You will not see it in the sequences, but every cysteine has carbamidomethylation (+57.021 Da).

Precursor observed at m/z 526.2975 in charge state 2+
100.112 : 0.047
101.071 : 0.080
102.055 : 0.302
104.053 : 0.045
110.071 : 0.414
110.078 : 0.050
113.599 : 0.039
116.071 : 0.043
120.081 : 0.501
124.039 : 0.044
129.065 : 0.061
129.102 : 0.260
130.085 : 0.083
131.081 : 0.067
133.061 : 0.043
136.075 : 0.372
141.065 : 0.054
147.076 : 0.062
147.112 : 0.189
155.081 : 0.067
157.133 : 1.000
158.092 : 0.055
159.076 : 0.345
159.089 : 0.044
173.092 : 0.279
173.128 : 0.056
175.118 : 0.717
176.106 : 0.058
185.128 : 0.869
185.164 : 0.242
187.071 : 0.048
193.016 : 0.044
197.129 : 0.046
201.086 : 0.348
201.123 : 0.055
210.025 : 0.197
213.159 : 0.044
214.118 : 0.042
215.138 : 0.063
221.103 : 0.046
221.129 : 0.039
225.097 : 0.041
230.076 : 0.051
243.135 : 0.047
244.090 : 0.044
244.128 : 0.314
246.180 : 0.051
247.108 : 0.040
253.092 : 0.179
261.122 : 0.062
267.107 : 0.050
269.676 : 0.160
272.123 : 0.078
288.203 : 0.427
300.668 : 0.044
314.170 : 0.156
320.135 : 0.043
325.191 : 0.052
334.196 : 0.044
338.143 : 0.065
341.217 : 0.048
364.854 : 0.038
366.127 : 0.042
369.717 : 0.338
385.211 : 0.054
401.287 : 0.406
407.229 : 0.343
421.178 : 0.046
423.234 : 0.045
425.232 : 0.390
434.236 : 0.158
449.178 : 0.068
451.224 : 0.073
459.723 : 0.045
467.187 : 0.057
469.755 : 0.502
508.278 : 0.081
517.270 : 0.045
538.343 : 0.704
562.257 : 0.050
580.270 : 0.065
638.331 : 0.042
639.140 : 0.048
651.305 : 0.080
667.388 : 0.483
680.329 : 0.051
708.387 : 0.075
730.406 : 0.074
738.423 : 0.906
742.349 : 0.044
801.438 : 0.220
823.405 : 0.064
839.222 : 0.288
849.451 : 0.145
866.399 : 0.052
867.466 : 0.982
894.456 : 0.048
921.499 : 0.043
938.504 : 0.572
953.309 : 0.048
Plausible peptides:
- LAEAEHLIR: 50%
- LAEAEHLLR: 50%
The I/L forms fit the peaks equally well.
Neutral mass: 1050.580 Da
Marked peaks (top candidate): 102.055 Imm-E, 110.071 Imm-H, 157.133 a2, 158.092 y1-NH3, 173.092 internal-AE-CO, 175.118 y1, 185.128 b2, 201.086 internal-AE, 267.107 internal-EH, 269.676 y4++, 272.123 internal-AEA, 288.203 y2, 314.170 b3, 320.135 internal-AEH-H2O, 325.191 y5-H2O++, 334.196 y5++, 338.143 internal-AEH, 369.717 y6++, 385.211 b4, 401.287 y3, 425.232 y7-H2O++, 434.236 y7++, 467.187 internal-EAEH, 469.755 y8++, 538.343 y4, 651.305 b6, 667.388 y5, 738.423 y6, 849.451 y7-H2O, 867.466 y7, 938.504 y8

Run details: Digestion enzyme: trypsin. The measurements were made on Q Exactive.